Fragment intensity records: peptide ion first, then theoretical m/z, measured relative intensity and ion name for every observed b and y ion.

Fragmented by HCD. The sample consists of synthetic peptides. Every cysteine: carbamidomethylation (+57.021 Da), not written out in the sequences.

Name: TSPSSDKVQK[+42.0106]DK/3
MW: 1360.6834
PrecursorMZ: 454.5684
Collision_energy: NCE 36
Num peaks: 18
147.1128 28 y1
189.0870 45 b2
262.1397 24 y2
286.1397 8 b3
394.2372 18 y6^2
432.2453 44 y3
451.7507 15 y7^2
495.2667 32 y8^2
538.7828 100 y9^2
560.3038 50 y4
587.3091 34 y10^2
630.8251 3 y11^2
659.3723 50 y5
787.4672 20 y6
902.4942 13 y7
930.4527 8 b9
989.5262 18 y8
1076.5582 25 y9

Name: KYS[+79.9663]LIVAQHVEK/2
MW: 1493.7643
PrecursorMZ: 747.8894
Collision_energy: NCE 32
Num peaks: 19
147.1128 20 y1
276.1554 45 y2
292.1656 86 b2
375.2238 32 y3
459.1639 10 b3
512.2827 75 y4
560.7812 50 b9^2
610.3154 13 b10^2
640.3413 21 y5
674.8367 19 b11^2
685.3320 10 b5
711.3784 79 y6
784.4005 8 b6
810.4468 100 y7
923.5309 71 y8
983.4962 36 b8
1036.6150 64 y9
1120.5551 8 b9
1203.6133 15 y10

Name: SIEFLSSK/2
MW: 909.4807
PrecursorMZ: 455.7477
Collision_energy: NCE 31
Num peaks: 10
147.1128 8 y1
201.1234 33 b2
234.1448 20 y2
321.1768 52 y3
330.1660 5 b3
434.2609 22 y4
477.2344 4 b4
581.3293 29 y5
710.3719 100 y6
823.4560 2 y7

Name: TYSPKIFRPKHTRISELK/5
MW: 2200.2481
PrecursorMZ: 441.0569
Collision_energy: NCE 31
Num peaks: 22
147.1128 100 y1
260.1969 68 y2
265.1183 9 b2
295.1814 3 y5^2
364.2063 3 b9^3
423.7558 4 y7^2
455.6089 4 y11^3
476.2715 5 y4
486.2735 4 b12^3
492.2853 11 y8^2
497.2794 4 b8^2
504.6317 28 y12^3
538.3072 9 b13^3
542.3264 65 y13^3
556.3328 8 y9^2
585.0247 58 y14^3
604.8591 13 y10^2
617.3756 79 y15^3
646.3863 27 y16^3
756.4439 13 y12^2
812.9859 24 y13^2
877.0334 10 y14^2

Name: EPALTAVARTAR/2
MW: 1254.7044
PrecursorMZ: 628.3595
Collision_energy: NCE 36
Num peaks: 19
175.1190 24 y1
227.1026 5 b2
246.1561 2 y2
298.1397 7 b3
347.2037 6 y3
372.7274 3 y7^2
411.2238 6 b4
423.2512 3 y8^2
479.7932 7 y9^2
515.3118 5 y10^2
563.8382 100 y11^2
574.3420 4 y5
673.4104 4 y6
744.4475 7 y7
845.4952 14 y8
958.5792 6 y9
1010.5629 1 b10
1029.6163 5 y10
1081.6000 5 b11

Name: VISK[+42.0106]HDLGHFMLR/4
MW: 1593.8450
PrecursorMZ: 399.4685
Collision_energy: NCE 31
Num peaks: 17
175.1190 42 y1
352.1891 27 y5^2
375.8589 34 y9^3
380.6998 14 y6^2
419.2435 42 y3
432.5608 11 y10^3
437.2418 11 y7^2
461.5714 45 y11^3
494.7553 11 y8^2
563.2847 100 y9^2
566.3119 98 y4
648.3375 13 y10^2
691.8535 24 y11^2
703.3708 7 y5
760.3923 40 y6
873.4764 39 y7
988.5033 48 y8

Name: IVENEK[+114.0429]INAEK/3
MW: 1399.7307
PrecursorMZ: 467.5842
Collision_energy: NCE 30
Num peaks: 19
147.1128 48 y1
213.1598 41 b2
276.1554 22 y2
342.2024 8 b3
347.1925 39 y3
408.7323 5 y6^2
456.2453 5 b4
461.2354 100 y4
473.2536 13 y7^2
530.2751 25 y8^2
563.2986 5 b9^2
574.3195 94 y5
585.2878 13 b5
594.7964 26 y9^2
644.3306 50 y10^2
816.4574 28 y6
827.4258 7 b6
945.5000 18 y7
1059.5430 25 y8

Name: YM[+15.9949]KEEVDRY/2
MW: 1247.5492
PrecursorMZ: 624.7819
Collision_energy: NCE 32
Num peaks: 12
311.1060 17 b2
338.1823 14 y2
453.2092 7 y3
469.7325 28 y7^2
534.2449 4 b8^2
543.2502 23 y8^2
552.2776 12 y4
568.2436 3 b4
681.3203 38 y5
697.2861 3 b5
810.3629 69 y6
938.4578 100 y7

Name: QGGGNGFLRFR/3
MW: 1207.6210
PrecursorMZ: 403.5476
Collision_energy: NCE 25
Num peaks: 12
175.1190 13 y1
186.0873 1 b2
239.6479 2 y3^2
296.1899 8 y4^2
322.1874 4 y2
369.7241 8 y5^2
398.2348 80 y6^2
455.2563 59 y7^2
483.7670 53 y8^2
512.2778 100 y9^2
517.7620 4 b10^2
540.7885 74 y10^2

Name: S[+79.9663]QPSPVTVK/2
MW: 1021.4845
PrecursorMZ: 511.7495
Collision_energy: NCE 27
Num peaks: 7
147.1128 2 y1
296.0642 5 b2
347.2289 2 y3
364.2211 45 y7^2
543.3501 8 y5
630.3821 8 y6
727.4349 100 y7

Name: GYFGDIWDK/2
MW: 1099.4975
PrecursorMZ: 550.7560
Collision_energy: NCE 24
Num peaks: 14
147.1128 3 y1
221.0921 32 b2
262.1397 6 y2
368.1605 6 b3
425.1819 1 b4
440.7136 45 y7^2
448.2191 8 y3
522.2453 3 y8^2
540.2089 2 b5
561.3031 8 y4
653.2930 1 b6
676.3301 9 y5
733.3515 65 y6
880.4199 100 y7

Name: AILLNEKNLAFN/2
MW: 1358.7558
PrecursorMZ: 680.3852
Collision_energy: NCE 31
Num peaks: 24
133.0608 86 y1
185.1284 96 b2
280.1292 100 y2
298.2125 99 b3
351.1663 7 y3
411.2966 11 b4
448.7636 8 b8^2
464.2504 2 y4
505.3057 6 b9^2
525.3395 4 b5
540.8242 2 b10^2
578.2933 2 y5
588.3246 2 y10^2
654.3821 8 b6
706.3882 12 y6
782.4771 4 b7
835.4308 8 y7
896.5200 32 b8
949.4738 32 y8
1009.6041 14 b9
1062.5579 20 y9
1080.6411 29 b10
1175.6418 11 y10
1227.7096 4 b11

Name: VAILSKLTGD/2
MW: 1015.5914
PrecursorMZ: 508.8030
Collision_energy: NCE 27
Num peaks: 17
134.0448 10 y1
171.1128 62 b2
191.0663 10 y2
284.1969 47 b3
292.1139 4 y3
367.2082 1 y7^2
397.2809 7 b4
405.1980 2 y4
423.7502 37 y8^2
459.2687 4 y9^2
533.2930 14 y5
620.3250 94 y6
725.4920 3 b7
733.4091 100 y7
826.5397 5 b8
846.4931 69 y8
917.5302 23 y9

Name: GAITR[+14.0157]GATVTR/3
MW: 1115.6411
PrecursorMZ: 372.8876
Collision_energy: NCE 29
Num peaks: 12
129.0659 9 b2
175.1190 8 y1
276.1666 5 y2
375.2350 5 y3
387.7327 5 y7^2
438.2565 93 y8^2
476.2827 6 y4
494.7986 100 y9^2
513.3143 2 b5
530.3171 2 y10^2
547.3198 1 y5
604.3413 8 y6